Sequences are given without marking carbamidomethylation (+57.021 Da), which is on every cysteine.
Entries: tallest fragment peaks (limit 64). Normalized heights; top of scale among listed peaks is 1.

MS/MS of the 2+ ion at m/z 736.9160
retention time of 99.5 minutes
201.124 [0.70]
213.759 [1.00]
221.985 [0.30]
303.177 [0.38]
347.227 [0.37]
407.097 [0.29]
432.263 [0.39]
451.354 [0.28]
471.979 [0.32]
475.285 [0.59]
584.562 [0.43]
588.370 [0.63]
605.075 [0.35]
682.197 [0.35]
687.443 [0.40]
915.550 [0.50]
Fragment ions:
347.227,y2 +K(lac)K
475.285,y4 +AG
588.370,y5 +I
687.443,y6 +V
915.550,y8 +DL
201.124,b2 +SL
Best match: SLEDLDLVIAGK(lac)K [0.55]; alternatively SLEDLDLVIAGKK(lac) [0.35]
Too few site-determining ions to place the modification firmly.
Protein match: AT-rich interactive domain-containing protein 5B (ARID5B, Q14865)

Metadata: organism=Homo sapiens. Experimental condition: strain: HepG2; material: cells; health: hepatoblastoma; genotype: wild type; extract: lysine lactylation peptide enrichment (pan anti-Kla). Proteins were subjected to digestion with trypsin. Instrument: Q Exactive HF; fragmentation: HCD.